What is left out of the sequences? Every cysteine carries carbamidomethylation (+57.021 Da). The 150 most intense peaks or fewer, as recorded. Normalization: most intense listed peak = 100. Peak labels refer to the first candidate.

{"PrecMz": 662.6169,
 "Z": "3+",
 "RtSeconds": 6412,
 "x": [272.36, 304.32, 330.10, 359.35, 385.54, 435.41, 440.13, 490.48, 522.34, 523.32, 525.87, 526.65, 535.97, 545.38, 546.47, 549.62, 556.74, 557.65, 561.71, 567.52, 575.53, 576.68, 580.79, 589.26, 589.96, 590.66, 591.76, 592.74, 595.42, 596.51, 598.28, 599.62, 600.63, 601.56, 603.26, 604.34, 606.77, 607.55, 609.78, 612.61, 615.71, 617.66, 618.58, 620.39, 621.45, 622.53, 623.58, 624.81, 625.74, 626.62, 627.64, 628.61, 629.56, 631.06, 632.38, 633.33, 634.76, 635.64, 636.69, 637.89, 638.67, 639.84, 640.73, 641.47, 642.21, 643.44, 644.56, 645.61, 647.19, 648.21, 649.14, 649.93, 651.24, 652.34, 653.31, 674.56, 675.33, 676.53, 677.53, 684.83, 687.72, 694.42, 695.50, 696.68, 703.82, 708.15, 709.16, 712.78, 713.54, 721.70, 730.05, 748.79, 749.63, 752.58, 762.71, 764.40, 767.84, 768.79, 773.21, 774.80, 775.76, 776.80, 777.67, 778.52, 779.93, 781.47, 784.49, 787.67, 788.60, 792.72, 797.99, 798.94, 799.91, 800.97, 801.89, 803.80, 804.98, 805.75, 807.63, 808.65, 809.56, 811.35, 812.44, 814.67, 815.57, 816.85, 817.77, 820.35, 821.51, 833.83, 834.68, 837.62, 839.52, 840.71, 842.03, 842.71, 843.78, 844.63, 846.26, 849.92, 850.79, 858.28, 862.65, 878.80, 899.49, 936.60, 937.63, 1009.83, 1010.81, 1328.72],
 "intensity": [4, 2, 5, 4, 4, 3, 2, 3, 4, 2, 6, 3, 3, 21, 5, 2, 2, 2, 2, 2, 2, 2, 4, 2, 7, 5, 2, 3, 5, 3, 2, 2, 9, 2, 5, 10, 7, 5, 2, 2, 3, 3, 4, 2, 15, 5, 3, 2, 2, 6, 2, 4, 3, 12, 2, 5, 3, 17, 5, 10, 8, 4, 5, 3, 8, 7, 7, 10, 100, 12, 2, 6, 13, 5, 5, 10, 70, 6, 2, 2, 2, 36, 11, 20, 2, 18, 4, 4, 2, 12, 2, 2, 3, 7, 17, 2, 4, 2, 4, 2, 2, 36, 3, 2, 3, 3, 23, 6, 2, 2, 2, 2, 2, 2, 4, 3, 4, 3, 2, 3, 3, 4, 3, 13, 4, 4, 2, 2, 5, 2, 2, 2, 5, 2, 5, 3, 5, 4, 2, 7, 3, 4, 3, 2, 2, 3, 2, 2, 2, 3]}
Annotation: [(545.38, "y4"), (821.51, "y6 +YL"), (647.19, "y11++"), (696.68, "y12++ +V"), (776.80, "y13++ +C"), (694.42, "b6"), (721.70, "b13++"), (546.47, "y4 13C"), (695.50, "b6 13C")]
Possible sequences:
* GDMMCVNQN(deam)GGYLCIPR, 90%
Mods: deamidation on N9; Elemental formula: C80H128N24O27S4; Monoisotopic mass: 1984.8264 Da; Share of listed intensity explained: 27%; Cleavages seen: 5 of 16; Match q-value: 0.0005; Protein's organism: Homo sapiens; Residues the ladder does not order: G1-M4, N7-G11, Y12-L13, C14-R17

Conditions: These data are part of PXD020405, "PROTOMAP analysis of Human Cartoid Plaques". Species of origin: Homo sapiens. Conditions of this sample: material: carotid atherosclerotic plaque tissue; clinical group: carotid atherosclerosis; method: SDS-PAGE in-gel tryptic digest, label-free LC-MS/MS; fraction: gel band 9. The protease here was trypsin. Method used for fragmentation: CID. Expect fragment mass errors of up to 0.5 m/z.